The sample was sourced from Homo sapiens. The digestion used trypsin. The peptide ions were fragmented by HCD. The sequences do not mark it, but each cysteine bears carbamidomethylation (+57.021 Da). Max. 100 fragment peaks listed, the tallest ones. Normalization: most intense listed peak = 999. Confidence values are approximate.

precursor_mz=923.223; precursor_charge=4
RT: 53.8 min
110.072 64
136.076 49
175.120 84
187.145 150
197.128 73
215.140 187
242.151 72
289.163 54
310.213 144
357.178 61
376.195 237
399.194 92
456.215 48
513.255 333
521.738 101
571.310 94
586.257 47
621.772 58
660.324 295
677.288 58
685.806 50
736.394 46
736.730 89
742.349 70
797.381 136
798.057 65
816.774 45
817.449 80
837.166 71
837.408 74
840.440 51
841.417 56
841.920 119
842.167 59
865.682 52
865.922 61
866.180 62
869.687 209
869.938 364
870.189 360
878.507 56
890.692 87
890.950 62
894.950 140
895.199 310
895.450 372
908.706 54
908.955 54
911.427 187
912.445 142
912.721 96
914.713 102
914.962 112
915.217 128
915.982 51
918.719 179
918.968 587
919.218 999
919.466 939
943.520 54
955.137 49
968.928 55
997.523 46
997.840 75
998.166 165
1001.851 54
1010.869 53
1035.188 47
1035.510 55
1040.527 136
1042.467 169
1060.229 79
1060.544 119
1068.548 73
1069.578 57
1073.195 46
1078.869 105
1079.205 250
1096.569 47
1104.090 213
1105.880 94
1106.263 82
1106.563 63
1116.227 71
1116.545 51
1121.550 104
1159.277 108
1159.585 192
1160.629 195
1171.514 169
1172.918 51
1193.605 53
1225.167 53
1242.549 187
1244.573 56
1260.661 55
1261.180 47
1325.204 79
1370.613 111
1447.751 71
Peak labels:
* 175.12 = y1 +R
* 289.16 = y2 +N
* 376.20 = y3 +S
* 513.26 = y4 +H
* 660.32 = y5 +F
* 797.38 = y6 +H
* 399.19 = y6(2+)
* 911.43 = y7 +N
* 456.22 = y7(2+)
* 1042.47 = y8 +M
* 521.74 = y8(2+)
* 1171.51 = y9 +E
* 586.26 = y9(2+)
* 1242.55 = y10 +A
* 621.77 = y10(2+)
* 1370.61 = y11 +Q
* 685.81 = y11(2+)
* 742.35 = y12(2+) +L
* 955.14 = y24(3+)
* 1040.53 = y26(3+) +KQ
* 1078.87 = y27(3+) +D
* 1121.55 = y28(3+) +Q
* 841.42 = y28(4+)
* 869.69 = y29(4+) +L
* 894.95 = y30(4+) +T
* 215.14 = b2 +IT
* 571.31 = b5 +LQD
* 943.52 = b16(2+)
* 1104.09 = b19(2+) +SYA
* 736.39 = b19(3+)
* 1160.63 = b20(2+) +L
* 816.77 = b21(3+) +Q
* 677.29 = y11-17(2+)
* 197.13 = b2-18
* 310.21 = b3-18
* 187.15 = a2
* 918.72 = prec-18(4+)
* 918.97 = prec-17(4+)
* 242.15 = internal LQ
* 357.18 = internal LQD
* 110.07 = imm H
* 136.08 = imm Y
* 736.73 = b19(3+) M+1
* 869.94 = y29(4+) M+1
* 870.19 = y29(4+) M+2
* 895.20 = y30(4+) M+1
* 895.45 = y30(4+) M+2
* 919.22 = prec-17(4+) M+1
* 919.47 = prec-17(4+) M+2
* 1079.21 = y27(3+) M+1
Proposed peptides:
1. ITLQDKQNMVKRVSIMSYALQAEMNHFHSNR - confident
Molecular formula: C158H257N49O47S3; Calculated monoisotopic mass: 3688.8389 Da; Bond coverage: 19 of 30; Protein match: Sorting nexin-9 (SNX9, Q9Y5X1); Protein positions: 529-559; Organism: Homo sapiens; Measured neutral mass: 3688.863 Da; Order taken from the database: K6-Q7, N8-M16, S17-A19